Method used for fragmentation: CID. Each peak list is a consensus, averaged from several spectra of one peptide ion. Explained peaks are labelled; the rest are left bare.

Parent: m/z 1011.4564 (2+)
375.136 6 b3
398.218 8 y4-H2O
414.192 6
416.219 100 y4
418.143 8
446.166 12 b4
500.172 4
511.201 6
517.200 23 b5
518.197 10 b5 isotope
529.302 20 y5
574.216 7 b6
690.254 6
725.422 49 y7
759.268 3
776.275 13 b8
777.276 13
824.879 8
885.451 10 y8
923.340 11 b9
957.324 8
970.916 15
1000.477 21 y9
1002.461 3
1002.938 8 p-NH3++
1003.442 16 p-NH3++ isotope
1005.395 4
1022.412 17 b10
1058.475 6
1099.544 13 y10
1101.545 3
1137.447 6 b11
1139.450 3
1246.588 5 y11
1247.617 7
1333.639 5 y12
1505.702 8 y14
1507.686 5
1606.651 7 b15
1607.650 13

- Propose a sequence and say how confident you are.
  C[Carbamidomethyl]VDAAGDSFVDC[Carbamidomethyl]PVLPSGR - 99%

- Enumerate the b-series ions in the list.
  b3, b4, b5, b6, b8, b9, b10, b11 and b15.

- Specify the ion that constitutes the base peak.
  That's y4 at m/z 416.219, in other words the last 4 residues (PSGR), charge 1+.